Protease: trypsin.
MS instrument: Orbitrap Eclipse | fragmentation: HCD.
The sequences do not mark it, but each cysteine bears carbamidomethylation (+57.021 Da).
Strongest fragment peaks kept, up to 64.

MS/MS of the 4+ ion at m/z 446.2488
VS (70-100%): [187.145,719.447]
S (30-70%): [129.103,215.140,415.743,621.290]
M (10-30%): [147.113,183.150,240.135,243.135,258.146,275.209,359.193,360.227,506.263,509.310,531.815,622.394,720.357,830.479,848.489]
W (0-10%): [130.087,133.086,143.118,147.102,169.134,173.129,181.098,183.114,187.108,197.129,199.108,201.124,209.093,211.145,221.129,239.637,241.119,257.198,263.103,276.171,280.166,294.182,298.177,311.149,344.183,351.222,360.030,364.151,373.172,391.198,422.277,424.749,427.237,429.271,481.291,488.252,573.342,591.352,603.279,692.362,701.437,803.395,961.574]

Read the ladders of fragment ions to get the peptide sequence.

For precursor m/z 446.2488 and charge 4+: neutral mass 1780.966 Da.

y ladder (C-terminus first), start = water + proton (19.018):
y1 147.113: +128.095 = K
y2 275.209: +128.096 = K
y3 422.277: +147.068 = F
y4 509.310: +87.033 = S
y5 622.394: +113.084 = L/I
y6 719.447: +97.053 = P
y7 848.489: +129.042 = E
y8 961.574: +113.085 = L/I
Going from the last y ion to the whole peptide (MH+): 820.40 = a gap, left open

b series (read from the N-terminus; start 1.007, a proton):
b2 258.146: +257.139 = maybe E + K, or R + T; order not shown
b3 359.193: +101.047 = T
b4 506.263: +147.070 = F
b5 621.290: +115.027 = D
b6 720.357: +99.067 = V

Between the cleavages of b 720.357 and y 961.574, by the precursor mass: 101.05 = T

That gives (257.139 Da)TFDVTLEPLSFKK; these steps do not settle the rest. Any L could be I.

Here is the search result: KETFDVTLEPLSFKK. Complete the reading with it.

The gap of 257.139 is KE, calculated 257.138.
Whole peptide: calculated 1780.961 Da, measured 1780.966.

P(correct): 0.99
Identified fragments: 129.103 -> y1-H2O, 130.087 -> y1-NH3, 147.113 -> y1, 173.129 -> VT-CO internal, 183.114 -> VT-H2O internal, 183.150 -> PL-CO internal, 187.145 -> TL-CO internal, 197.129 -> TL-H2O internal, 201.124 -> VT internal, 211.145 -> PL internal, 215.140 -> TL internal, 240.135 -> b2-H2O, 241.119 -> b2-NH3, 243.135 -> LE internal, 257.198 -> y2-H2O, 258.146 -> b2, 263.103 -> FD internal, 275.209 -> y2, 276.171 -> FK internal, 280.166 -> PLS-H2O internal, 298.177 -> PLS internal, 311.149 -> b5++, 344.183 -> TLE internal, 351.222 -> y6-H2O++, 359.193 -> b3, 360.227 -> y6++, 364.151 -> TFD internal, 415.743 -> y7-H2O++, 422.277 -> y3, 424.749 -> y7++, 481.291 -> y8++, 488.252 -> b4-H2O, 506.263 -> b4, 509.310 -> y4, 531.815 -> y9++, 573.342 -> PLSFK internal, 603.279 -> b5-H2O, 621.290 -> b5, 622.394 -> y5, 692.362 -> a6, 701.437 -> y6-H2O, 719.447 -> y6, 720.357 -> b6, 803.395 -> b7-H2O, 830.479 -> y7-H2O, 848.489 -> y7, 961.574 -> y8